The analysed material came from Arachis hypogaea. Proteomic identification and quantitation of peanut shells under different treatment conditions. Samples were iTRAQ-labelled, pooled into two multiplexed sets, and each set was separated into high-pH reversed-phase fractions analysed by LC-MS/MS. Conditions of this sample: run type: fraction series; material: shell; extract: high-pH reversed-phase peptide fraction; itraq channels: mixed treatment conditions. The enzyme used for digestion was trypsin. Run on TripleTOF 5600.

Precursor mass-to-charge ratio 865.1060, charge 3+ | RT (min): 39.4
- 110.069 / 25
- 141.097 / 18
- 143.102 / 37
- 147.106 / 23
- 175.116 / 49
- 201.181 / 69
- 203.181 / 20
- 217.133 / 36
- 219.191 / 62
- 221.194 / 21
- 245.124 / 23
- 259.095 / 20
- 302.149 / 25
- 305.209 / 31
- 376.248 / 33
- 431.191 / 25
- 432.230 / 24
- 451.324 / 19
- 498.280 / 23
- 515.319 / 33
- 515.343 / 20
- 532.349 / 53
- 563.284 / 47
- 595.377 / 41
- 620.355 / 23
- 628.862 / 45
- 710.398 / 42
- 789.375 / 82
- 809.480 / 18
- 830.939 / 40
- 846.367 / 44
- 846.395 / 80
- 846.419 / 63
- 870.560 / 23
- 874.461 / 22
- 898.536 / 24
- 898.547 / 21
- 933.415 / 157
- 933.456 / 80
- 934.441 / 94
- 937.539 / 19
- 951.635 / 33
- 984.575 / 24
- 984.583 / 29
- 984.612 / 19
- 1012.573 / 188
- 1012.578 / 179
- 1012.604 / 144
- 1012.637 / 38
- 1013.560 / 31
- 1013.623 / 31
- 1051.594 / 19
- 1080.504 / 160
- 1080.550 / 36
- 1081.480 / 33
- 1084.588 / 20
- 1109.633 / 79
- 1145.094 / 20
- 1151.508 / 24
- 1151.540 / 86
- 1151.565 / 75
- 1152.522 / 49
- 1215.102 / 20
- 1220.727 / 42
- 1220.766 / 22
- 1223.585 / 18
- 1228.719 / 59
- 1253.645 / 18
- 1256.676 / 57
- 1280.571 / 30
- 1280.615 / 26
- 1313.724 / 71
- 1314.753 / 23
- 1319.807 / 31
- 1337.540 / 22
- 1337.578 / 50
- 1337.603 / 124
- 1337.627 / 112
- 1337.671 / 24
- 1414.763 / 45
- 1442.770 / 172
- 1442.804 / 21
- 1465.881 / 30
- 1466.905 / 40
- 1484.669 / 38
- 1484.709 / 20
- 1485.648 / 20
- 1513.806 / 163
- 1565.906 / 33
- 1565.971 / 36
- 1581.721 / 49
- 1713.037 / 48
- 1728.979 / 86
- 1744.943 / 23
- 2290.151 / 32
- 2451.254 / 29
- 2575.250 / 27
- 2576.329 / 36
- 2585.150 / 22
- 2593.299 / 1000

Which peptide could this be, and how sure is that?
1. [iTRAQ8plex]-ARPPTANPFGEAFSGPEMWAR	99%

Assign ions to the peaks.
175.116 = y1+; 302.149 = internal PFG; 376.248 = b1+; 431.191 = internal PFGE; 432.230 = y3+; 498.280 = b7-NH3++; 515.319 = b2-NH3+; 532.349 = b2+; 563.284 = y4+; 620.355 = b9-NH3++; 628.862 = b9++; 789.375 = y6+; 809.480 = b5-H2O+; 830.939 = b13++; 846.395 = y7+; 874.461 = b14++; 898.536 = b6+; 933.415 = y8+; 934.441 = y17++; 984.583 = a7+; 1012.578 = b7+; 1080.504 = y9+; 1109.633 = b8+; 1151.540 = y10+; 1280.571 = y11+; 1313.724 = b10+; 1337.603 = y12+; 1442.770 = b11+; 1484.669 = y13+; 1513.806 = b12+; 1581.721 = y14+; 2593.299 = p+

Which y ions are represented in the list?
y1, y3, y4, y6, y7, y8, y9, y10, y11, y12, y13, y14 and y17.